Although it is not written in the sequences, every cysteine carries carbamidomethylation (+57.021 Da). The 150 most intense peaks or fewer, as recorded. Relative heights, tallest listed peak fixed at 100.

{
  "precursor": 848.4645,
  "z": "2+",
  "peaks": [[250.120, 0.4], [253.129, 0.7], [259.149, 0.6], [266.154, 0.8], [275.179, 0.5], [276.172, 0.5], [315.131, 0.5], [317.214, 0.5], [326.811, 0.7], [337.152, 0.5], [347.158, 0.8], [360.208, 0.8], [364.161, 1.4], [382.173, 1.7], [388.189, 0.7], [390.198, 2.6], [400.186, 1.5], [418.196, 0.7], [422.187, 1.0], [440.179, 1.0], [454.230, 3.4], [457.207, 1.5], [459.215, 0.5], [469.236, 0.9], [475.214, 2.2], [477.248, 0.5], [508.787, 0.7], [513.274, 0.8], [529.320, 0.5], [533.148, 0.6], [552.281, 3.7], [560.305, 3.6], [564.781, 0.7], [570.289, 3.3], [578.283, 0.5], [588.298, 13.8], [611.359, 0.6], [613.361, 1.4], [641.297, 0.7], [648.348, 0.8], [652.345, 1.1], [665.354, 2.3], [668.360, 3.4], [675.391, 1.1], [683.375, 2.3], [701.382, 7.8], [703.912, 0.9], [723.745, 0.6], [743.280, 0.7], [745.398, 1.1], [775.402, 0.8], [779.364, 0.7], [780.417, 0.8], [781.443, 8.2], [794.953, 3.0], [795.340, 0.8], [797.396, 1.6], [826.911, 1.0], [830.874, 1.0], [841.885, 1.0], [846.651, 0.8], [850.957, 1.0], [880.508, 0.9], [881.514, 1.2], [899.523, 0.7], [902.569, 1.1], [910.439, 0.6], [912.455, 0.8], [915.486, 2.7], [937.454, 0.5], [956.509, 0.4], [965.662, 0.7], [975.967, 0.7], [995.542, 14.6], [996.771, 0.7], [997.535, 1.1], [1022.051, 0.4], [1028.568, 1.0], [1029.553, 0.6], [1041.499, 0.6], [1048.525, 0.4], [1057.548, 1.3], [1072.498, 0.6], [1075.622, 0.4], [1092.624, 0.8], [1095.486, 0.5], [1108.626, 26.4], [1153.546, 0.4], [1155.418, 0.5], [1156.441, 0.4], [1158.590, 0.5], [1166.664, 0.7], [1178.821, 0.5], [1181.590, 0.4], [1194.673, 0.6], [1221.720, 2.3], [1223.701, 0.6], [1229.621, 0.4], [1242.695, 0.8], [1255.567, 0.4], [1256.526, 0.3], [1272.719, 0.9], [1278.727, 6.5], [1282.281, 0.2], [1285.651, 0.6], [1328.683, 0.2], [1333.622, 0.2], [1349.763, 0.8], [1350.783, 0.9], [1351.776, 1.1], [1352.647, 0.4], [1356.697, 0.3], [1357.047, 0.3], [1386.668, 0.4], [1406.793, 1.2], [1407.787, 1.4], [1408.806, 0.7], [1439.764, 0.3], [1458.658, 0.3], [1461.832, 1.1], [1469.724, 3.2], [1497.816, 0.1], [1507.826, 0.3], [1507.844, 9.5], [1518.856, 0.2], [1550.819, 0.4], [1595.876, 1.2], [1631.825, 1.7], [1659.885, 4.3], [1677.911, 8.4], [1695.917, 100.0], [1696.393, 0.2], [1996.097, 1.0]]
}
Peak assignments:
ion	m/z
b4	347.158
a5	390.198
b5-H2O	400.186
b5	418.196
y4	454.230
b6-H2O	457.207
b6	475.214
a7	560.305
b7-H2O	570.289
b7	588.298
y10 2+	611.359
b13 2+	665.354
y5	668.360
y12 2+	675.391
b8-H2O	683.375
b8	701.382
y13 2+	703.912
b15 2+	775.402
y6	781.443
y7	880.508
b10	915.486
y8	995.542
b11	1028.568
y9	1108.626
y10	1221.720
b12	1242.695
y11	1278.727
y12	1349.763
y13	1406.793
y13 M+1	1407.787
y14	1507.844
precursor	1695.917
Assignment: TSTGAGIIDVIK[hydroxyisobutyryl]SGYK (confidence 0.90)
Modified residues: hydroxyisobutyrylation on K12
Monoisotopic mass: 1694.9091 Da
Error: +3.2 ppm
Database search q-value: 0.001
Precursor neutral mass: 1694.914 Da

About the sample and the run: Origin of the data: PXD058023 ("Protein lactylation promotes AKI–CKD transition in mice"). Species sampled: Mus musculus. Experimental condition: material: kidney. Proteolytic enzyme: trypsin. Note that the instrument was timsTOF Pro. Fragment peaks have been charge-reduced to 1+ wherever their charge could be determined.